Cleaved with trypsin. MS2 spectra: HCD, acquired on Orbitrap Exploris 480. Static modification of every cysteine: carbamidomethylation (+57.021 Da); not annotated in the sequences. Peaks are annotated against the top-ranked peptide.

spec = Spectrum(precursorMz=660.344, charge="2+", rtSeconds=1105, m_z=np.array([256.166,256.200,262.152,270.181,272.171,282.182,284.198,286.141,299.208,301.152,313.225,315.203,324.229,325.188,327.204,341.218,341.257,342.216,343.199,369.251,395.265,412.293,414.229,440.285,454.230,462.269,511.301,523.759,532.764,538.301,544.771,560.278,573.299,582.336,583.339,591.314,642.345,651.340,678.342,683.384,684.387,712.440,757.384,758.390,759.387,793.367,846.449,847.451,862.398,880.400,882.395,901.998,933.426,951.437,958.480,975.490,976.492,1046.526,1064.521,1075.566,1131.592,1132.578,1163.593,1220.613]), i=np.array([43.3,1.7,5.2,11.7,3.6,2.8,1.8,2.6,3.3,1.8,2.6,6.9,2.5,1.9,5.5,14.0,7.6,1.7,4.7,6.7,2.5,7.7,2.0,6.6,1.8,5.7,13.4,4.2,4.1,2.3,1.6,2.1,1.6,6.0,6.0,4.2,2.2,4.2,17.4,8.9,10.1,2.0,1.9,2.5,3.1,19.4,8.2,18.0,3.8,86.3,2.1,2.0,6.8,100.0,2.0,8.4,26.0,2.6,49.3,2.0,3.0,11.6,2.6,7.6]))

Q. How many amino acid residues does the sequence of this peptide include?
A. Peptide length = 13 residues.

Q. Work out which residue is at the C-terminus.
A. Arginine, symbol R.

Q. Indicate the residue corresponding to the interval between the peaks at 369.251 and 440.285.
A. Observed 71.034, residue mass 71.037, matched to alanine (A).

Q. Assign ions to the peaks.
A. 262.152 = y2 +SR | 462.269 = y4 +SI | 591.314 = y5 +E | 678.342 = y6 +S | 793.367 = y7 +D | 880.400 = y8 +S | 951.437 = y9 +A | 1064.521 = y10 +L | 532.764 = y10^2 | 1163.593 = y11 +V | 1220.613 = y12 +G | 256.166 = b3 +VGV | 369.251 = b4 +L | 440.285 = b5 +A | 642.345 = b7 +SD | 573.299 = y5-18 | 862.398 = y8-18 | 933.426 = y9-18 | 523.759 = y10-18^2 | 341.257 = a4 | 412.293 = a5 | 651.340 = p-18^2 | 270.181 = int(GVL) | 284.198 = int(VLA) | 341.218 = int(GVLA)

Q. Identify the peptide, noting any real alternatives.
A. VGVLASDSESISR
Probability correct: 0.99

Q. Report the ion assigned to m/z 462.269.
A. m/z 462.269: y4, the last 4 residues (SISR), charge 1+.

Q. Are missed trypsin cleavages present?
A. Missed cleavages: none.